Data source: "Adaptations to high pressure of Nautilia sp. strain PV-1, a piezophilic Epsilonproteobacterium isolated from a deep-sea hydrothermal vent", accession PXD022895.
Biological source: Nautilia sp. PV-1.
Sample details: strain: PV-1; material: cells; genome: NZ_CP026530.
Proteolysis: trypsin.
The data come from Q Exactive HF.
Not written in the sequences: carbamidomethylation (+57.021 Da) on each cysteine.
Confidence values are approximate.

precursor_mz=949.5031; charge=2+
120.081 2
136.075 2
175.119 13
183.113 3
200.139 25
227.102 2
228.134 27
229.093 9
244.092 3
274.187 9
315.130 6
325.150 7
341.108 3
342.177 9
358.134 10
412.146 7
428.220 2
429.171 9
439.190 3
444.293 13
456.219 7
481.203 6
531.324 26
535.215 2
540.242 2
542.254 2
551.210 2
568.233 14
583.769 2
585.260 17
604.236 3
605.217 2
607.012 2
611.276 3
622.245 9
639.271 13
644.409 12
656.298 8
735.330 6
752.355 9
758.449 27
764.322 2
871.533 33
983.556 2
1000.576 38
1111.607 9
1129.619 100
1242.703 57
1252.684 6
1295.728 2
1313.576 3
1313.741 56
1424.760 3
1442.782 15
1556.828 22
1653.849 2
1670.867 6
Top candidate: NLNNEAVEELNLSGIIR (confidence 90%)
Modifications: none
Monoisotopic mass: 1896.9905 Da
Mass error: +0.6 ppm
Share of listed intensity explained: 49%
Cleavages seen: 6 of 16
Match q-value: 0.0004
Neutral mass: 1896.992 Da
Order not shown by the fragments: N1-L2, V7-I16
Assignments: 175.12 is y1, 200.14 is a2, 228.13 is b2, 229.09 is internal-NN, 244.09 is internal-NE, 315.13 is internal-NEA, 325.15 is b3-NH3, 342.18 is b3, 358.13 is internal-NNE, 429.17 is internal-NNEA, 439.19 is b4-NH3, 456.22 is b4, 568.23 is b5-NH3, 585.26 is b5, 639.27 is b6-NH3, 656.30 is b6, 1242.70 is y11, 1295.73 is y12-H2O, 1313.74 is y12, 1424.76 is y13-H2O, 1442.78 is y13, 1556.83 is y14, 1653.85 is y15-NH3, 1670.87 is y15